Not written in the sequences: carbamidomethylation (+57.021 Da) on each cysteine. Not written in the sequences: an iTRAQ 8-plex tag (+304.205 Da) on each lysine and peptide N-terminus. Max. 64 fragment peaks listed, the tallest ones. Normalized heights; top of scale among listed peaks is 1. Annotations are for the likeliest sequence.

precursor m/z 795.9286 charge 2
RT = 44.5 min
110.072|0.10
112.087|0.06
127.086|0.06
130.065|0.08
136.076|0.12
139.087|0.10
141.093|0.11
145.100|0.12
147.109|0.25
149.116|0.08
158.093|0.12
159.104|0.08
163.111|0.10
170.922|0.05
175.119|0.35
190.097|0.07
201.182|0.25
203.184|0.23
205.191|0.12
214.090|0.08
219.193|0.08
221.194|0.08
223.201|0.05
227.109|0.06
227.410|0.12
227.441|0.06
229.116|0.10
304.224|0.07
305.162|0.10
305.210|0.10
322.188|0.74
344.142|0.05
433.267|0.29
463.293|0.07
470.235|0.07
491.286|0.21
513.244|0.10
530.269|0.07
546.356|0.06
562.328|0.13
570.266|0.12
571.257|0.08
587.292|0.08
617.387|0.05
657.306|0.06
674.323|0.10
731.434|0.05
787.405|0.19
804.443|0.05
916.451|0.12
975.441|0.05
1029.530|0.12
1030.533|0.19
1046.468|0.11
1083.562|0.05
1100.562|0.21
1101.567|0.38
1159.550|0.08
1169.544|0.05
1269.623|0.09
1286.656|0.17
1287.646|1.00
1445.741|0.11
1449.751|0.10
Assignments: 175.119 y1 +R; 530.269 y6; 587.292 y7 +G; 674.323 y8 +S; 787.405 y9 +L; 916.451 y10 +E; 1029.530 y11 +I; 1100.562 y12 +A; 491.286 b1 +W; 562.328 b2 +A; 804.443 b4 +IE; 158.093 y1-NH3; 513.244 y6-NH3; 570.266 y7-NH3; 463.293 a1; 112.087 R-NH3 immonium; 305.210 cleaved tag
Suggested sequence: WAIELSGPGGGSR [99%]
Modifications: only the fixed ones
Chemical formula: C63[13C]7H111N20[15N]O21
Calculated monoisotopic mass: 1589.8469 Da
Error: -2.6 ppm
Bonds covered: 8 of 12
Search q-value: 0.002
Protein's organism: Capra hircus
Observed mass: 1589.843 Da
Order not shown by the fragments: P8-S12

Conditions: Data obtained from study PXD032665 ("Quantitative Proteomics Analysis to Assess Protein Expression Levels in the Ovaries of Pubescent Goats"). The sample derives from Capra hircus. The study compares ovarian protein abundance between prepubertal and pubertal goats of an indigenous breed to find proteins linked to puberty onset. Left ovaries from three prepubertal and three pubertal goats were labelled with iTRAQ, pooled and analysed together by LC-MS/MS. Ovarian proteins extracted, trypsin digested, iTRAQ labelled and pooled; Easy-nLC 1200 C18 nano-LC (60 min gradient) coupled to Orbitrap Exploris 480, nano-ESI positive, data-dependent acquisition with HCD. Experimental condition: strain: Anhui white goat; material: ovary; itraq mix: prepubertal and pubertal ovaries. The enzyme used for digestion was trypsin.